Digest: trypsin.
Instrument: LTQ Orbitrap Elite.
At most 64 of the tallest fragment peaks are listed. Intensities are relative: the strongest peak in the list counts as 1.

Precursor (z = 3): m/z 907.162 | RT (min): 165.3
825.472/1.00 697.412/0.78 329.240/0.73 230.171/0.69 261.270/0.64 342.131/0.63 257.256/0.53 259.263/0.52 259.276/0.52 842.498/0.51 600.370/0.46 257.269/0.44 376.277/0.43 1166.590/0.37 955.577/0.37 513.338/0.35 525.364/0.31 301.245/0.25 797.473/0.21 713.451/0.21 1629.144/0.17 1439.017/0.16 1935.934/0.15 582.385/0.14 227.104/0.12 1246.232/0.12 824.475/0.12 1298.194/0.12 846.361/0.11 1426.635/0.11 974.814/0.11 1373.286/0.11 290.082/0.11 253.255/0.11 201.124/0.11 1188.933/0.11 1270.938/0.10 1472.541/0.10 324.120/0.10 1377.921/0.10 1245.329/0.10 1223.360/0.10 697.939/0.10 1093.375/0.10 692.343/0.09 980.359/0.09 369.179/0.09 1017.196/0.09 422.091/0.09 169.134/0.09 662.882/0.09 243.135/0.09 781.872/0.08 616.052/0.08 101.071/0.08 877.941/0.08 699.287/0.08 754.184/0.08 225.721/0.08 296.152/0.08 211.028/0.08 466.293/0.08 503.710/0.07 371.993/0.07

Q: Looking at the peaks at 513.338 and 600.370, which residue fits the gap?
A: The observed gap, 87.032, agrees with the residue mass of serine (S), 87.032.

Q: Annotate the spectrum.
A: 101.071 [imm(Q)], 201.124 [int(LS)], 227.104 [int(PE)], 230.171 [whole tag], 243.135 [int(IE)], 301.245 [a1], 324.120 [int(PED-18)], 329.240 [b1], 342.131 [int(PED)], 369.179 [int(PVGD)], 376.277 [y1], 513.338 [y2], 525.364 [b3], 582.385 [b4], 600.370 [y3], 697.412 [b5], 699.287 [int(PEDIED)], 713.451 [y4], 797.473 [a6], 825.472 [b6], 842.498 [y5], 955.577 [y6], 1166.590 [b9]

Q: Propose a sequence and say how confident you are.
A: [TMT6plex]-VPVGDQPEDIEDQIIELSHK[TMT6plex] (90%)